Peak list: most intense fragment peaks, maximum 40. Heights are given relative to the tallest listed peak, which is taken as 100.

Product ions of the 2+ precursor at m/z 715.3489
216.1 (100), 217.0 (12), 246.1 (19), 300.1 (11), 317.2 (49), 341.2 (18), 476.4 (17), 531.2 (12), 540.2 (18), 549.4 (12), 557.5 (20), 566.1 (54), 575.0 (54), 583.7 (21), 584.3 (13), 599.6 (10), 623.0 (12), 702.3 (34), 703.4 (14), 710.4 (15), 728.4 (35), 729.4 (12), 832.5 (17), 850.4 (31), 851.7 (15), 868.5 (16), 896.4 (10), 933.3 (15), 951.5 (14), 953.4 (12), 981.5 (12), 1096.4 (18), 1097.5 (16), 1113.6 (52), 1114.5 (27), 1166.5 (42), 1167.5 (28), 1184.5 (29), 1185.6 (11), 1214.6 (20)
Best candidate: SQTPDKAPAGGSSIN (99%)
Theoretical neutral mass: 1428.6845 Da
Share of listed intensity explained: 57%
Observed mass: 1428.683 Da
Residues the ladder does not order: S1-Q2, P4-A7, P8-A9, G11-S12, I14-N15
Assigned peaks: {"216.1": "b2", "1113.6": "y12", "317.2": "b3", "1166.5": "b13-H2O", "728.4": "b7", "702.3": "y8", "1184.5": "b13", "1114.5": "y12 iso1", "557.5": "y12 2+", "1214.6": "y13", "246.1": "y2", "1096.4": "y12-NH3", "710.4": "b7-H2O", "703.4": "y8 iso1", "953.4": "b10", "549.4": "b12 2+", "729.4": "b7 iso1", "1185.6": "b13 iso1", "300.1": "b3-NH3", "896.4": "b9"}

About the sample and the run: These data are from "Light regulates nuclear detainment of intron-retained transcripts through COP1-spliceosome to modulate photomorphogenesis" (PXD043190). Taxonomy: Arabidopsis thaliana. Sample details: genotype: DCS5 overexpression (YFP tag); treatment: immunoprecipitation bait DCS5 (YFP tag). enzyme=trypsin. Acquisition: HCD on Orbitrap Fusion. Low-resolution MS/MS; allow 0.5 m/z on fragment masses.